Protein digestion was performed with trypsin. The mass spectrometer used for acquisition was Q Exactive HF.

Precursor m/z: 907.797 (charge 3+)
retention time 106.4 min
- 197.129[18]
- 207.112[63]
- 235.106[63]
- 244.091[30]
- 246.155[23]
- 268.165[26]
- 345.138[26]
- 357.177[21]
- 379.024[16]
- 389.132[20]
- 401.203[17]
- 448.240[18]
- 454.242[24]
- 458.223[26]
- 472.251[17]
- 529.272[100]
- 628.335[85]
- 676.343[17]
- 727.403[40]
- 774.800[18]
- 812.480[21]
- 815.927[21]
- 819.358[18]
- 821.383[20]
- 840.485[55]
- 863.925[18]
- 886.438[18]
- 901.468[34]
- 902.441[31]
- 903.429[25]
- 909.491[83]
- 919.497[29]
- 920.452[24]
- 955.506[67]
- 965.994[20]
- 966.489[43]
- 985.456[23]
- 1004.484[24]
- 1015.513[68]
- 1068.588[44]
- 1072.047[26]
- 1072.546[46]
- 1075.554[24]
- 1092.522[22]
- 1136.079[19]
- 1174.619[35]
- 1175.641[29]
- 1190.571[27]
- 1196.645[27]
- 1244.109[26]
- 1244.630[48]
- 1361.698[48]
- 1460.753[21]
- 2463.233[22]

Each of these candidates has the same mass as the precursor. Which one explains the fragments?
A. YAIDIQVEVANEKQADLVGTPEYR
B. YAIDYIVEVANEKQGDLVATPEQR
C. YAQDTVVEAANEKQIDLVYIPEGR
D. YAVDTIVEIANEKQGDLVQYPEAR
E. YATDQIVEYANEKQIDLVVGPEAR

E.

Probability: 99%
Annotated peaks: 246.155 y2, 472.251 y4, 529.272 y5, 628.335 y6, 727.403 y7, 840.485 y8, 955.506 y9, 1068.588 y10, 1196.645 y11, 901.468 y16++, 965.994 y17++, 1015.513 y18++, 1072.047 y19++, 1136.079 y20++, 1244.109 y22++, 235.106 b2, 920.452 b8, 454.242 y4-H2O, 902.441 b8-H2O, 207.112 a2, 244.091 DQ internal, 345.138 TDQ internal, 458.223 TDQI internal, 966.489 y17++ isotope, 1072.546 y19++ isotope